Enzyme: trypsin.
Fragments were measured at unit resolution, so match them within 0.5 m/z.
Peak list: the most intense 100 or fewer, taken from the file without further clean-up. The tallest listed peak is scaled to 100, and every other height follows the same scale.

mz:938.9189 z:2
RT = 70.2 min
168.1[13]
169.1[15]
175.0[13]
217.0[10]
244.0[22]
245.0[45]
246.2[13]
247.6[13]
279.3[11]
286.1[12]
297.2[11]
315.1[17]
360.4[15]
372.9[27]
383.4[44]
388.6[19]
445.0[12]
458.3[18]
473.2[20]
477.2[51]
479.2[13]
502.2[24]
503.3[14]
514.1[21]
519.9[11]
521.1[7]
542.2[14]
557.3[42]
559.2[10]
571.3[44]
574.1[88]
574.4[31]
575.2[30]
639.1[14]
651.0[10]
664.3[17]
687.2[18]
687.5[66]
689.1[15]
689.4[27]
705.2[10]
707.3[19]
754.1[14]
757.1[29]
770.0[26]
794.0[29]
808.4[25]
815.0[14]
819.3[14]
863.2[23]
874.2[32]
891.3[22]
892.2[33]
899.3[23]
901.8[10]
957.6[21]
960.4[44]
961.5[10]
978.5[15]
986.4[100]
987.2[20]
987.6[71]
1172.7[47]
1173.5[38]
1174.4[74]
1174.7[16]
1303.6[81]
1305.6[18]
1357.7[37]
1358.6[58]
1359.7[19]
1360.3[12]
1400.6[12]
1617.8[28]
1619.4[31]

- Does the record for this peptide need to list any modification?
  Affirmative: carbamidomethylation on C1 and carbamidomethylation on C14.

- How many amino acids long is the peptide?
  Its length is 16 residues.

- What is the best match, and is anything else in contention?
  {"C(cam)TEEGKWSPDIPAC(cam)AR": 0.99}

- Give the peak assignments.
  175.0,y1
244.0,b2-H2O
477.2,y4
502.2,b4-H2O
519.9,b4
559.2,b5-H2O
574.1,y5
651.0,y11 2+
687.5,y6
705.2,b6
808.4,y14 2+
874.2,b7-NH3
891.3,b7
899.3,y8
960.4,b8-H2O
961.5,b8-H2O M+1
978.5,b8
986.4,y9
1172.7,y10
1173.5,y10 M+1
1303.6,b11
1357.7,y12
1400.6,b12